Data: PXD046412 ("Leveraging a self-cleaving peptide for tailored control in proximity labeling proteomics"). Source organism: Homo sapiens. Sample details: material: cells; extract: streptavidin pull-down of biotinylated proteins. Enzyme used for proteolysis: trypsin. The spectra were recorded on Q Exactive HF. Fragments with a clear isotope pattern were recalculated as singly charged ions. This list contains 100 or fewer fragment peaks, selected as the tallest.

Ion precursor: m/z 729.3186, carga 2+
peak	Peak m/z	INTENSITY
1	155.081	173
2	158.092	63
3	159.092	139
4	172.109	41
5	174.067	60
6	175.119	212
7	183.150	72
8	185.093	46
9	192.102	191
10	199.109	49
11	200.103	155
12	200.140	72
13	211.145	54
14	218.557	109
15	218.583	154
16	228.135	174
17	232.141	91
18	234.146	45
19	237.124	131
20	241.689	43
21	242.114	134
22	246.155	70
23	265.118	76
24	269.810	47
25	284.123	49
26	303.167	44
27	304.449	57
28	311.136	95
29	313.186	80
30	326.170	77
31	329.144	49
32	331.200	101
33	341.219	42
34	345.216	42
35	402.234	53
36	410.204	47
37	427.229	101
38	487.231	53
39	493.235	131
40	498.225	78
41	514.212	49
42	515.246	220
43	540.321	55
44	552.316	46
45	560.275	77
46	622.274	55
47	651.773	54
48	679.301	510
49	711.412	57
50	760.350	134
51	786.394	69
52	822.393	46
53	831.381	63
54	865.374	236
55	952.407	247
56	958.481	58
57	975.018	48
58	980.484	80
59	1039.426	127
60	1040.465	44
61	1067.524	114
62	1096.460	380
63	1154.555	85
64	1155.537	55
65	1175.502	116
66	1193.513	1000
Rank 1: YTPGSSWGESSSGR - firm
Modifications: none; Elemental formula: C61H88N18O24; Theoretical neutral mass: 1456.6219 Da; Share of listed intensity explained: 51%; Bond coverage: 10 of 13; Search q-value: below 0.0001; Taxon: Homo sapiens; Observed mass: 1456.623 Da
Marked peaks:
m/z 155.081: int(PG)
m/z 158.092: y1-NH3
m/z 159.092: Imm-W
m/z 175.119: y1
m/z 232.141: y2
m/z 237.124: a2
m/z 242.114: int(PGS)
m/z 265.118: b2
m/z 329.144: int(PGSS)
m/z 493.235: y5
m/z 622.274: y6
m/z 679.301: y7
m/z 865.374: y8
m/z 952.407: y9
m/z 1039.426: y10
m/z 1096.460: y11
m/z 1175.502: y12-H2O
m/z 1193.513: y12